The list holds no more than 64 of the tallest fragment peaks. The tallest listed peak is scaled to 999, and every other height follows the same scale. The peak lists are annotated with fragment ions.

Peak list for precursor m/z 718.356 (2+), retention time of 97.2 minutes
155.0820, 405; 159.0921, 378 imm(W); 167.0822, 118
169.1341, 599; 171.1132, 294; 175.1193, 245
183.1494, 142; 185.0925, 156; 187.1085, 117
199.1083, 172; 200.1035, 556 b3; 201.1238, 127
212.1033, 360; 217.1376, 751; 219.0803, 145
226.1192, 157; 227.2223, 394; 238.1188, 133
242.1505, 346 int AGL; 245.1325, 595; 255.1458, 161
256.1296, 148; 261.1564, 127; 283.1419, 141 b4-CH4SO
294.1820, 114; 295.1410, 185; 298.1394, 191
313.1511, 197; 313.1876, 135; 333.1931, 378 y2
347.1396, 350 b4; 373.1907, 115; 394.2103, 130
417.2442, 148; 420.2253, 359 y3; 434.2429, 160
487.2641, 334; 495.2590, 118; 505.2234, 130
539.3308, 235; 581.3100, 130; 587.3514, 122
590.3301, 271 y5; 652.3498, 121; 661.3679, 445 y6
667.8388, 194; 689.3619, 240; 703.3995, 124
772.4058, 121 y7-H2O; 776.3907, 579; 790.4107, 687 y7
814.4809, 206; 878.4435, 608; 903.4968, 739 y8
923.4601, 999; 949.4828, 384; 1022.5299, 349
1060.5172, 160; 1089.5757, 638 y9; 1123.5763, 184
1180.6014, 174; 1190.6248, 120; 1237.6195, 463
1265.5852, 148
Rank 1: AGAM[Oxidation]WLEAGLSWK (prob. 0.99)
Mods: oxidation on M4
Intensity explained: 30%
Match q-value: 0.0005
Species: Danio rerio
Order not fixed by the main ion series: A1-A3, G9-L10, W12-K13

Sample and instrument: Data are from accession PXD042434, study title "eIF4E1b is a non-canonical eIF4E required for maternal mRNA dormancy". This one is from Danio rerio. Protease used: trypsin. The technique used to fragment the peptides was HCD.